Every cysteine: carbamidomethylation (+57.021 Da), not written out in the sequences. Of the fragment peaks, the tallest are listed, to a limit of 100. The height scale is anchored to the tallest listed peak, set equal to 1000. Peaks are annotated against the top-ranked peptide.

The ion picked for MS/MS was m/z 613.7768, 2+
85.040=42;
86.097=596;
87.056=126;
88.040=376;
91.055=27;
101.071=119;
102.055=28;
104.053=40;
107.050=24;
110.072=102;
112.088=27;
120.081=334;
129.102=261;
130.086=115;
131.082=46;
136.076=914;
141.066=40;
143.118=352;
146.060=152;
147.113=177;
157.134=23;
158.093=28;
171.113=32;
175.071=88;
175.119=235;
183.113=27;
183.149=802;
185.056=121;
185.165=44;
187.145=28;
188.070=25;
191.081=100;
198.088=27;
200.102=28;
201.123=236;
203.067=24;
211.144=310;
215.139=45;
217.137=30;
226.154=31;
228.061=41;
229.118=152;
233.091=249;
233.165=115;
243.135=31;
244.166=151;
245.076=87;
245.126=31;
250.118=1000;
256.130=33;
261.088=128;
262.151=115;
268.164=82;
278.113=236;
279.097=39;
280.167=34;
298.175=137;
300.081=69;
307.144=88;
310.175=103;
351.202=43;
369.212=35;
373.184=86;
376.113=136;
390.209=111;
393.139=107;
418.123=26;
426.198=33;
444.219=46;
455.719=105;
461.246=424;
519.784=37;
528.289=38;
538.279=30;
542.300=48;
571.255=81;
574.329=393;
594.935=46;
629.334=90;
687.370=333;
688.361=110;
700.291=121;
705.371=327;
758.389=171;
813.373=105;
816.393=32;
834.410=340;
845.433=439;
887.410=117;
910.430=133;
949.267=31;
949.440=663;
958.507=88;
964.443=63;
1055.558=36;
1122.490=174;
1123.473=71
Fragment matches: 175.119 [y1 +R]; 262.151 [y2 +S]; 390.209 [y3 +Q]; 461.246 [y4 +A]; 574.329 [y5 +L]; 705.371 [y6 +M]; 834.410 [y7 +E]; 949.440 [y8 +D]; 278.113 [b2 +NY]; 393.139 [b3 +D]; 158.093 [y1-NH3]; 245.126 [y2-NH3]; 373.184 [y3-NH3]; 444.219 [y4-NH3]; 261.088 [b2-NH3]; 376.113 [b3-NH3]; 87.056 [a1]; 250.118 [a2]; 200.102 [int. AQ]; 245.076 [int. DE]; 279.097 [int. YD]; 86.097 [L/I immonium]; 88.040 [D immonium]; 101.071 [Q immonium]; 102.055 [E immonium]; 104.053 [M immonium]; 112.088 [R-NH3 immonium]; 136.076 [Y immonium]
Best candidate: NYDEMLAQSR
Confidence in the match: very high
Mass error: -0.6 ppm; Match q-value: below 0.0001

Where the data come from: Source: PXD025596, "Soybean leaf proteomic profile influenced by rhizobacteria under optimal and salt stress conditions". Sample: Glycine max. Protein digestion was performed with trypsin. The instrument was Q Exactive HF.